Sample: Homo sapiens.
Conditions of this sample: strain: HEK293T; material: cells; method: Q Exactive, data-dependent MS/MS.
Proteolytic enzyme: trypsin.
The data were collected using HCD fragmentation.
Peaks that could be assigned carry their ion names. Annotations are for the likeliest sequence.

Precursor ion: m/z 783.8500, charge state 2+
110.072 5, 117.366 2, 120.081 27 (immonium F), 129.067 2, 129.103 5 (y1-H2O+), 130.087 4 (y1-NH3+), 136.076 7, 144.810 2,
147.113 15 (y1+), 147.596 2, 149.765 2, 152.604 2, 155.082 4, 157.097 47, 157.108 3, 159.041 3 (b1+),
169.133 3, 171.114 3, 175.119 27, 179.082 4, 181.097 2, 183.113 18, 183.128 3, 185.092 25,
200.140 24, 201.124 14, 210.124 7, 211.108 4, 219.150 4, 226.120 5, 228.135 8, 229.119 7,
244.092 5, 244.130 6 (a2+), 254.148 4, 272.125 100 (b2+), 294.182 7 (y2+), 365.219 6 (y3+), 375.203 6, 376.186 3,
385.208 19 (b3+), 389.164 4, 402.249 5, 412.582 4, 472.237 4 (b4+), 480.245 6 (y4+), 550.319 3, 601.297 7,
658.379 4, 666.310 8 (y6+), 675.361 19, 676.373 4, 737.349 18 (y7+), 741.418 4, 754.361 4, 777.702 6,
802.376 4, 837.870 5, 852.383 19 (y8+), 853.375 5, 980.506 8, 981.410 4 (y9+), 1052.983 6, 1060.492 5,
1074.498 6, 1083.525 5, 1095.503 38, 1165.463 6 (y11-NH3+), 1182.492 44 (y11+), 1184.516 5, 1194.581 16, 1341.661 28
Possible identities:
1. [Carbamyl]-DLLSNEDAADDAFK (99%)
Mods: carbamylation on the N-terminus; Molecular formula: C65H99N17O28; Matched intensity: 40%; Bond coverage: 12 of 13; Protein: Sodium-dependent neutral amino acid transporter B(0)AT2 (SLC6A15, Q9H2J7)